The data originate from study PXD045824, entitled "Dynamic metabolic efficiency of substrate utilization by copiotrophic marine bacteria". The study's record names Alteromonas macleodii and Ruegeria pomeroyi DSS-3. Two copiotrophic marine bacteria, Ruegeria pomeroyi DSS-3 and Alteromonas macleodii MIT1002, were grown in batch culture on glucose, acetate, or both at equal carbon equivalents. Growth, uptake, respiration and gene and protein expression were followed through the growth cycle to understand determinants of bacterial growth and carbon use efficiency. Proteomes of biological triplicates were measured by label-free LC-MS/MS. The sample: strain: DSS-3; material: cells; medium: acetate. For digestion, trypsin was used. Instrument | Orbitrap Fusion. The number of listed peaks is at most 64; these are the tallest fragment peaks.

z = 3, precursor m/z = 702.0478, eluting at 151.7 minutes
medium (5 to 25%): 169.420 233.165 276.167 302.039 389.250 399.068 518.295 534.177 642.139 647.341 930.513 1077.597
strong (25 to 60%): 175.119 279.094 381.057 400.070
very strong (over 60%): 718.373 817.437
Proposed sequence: LNASQSLELAFLVAEELTR
Assignment confidence: 99%
Modifications: none
Calculated mass: 2103.1212 Da
Error: +0.2 ppm
Intensity explained: 64%
Bonds covered: 9 of 18
Protein's organism: Ruegeria pomeroyi
Observed mass: 2103.122 Da
Order not fixed by the main ion series: L1-A10
Assigned peaks: y1 175.119, y2 276.167, y3 389.250, y4 518.295, y5 647.341, y6 718.373, y7 817.437, y8 930.513, y9 1077.597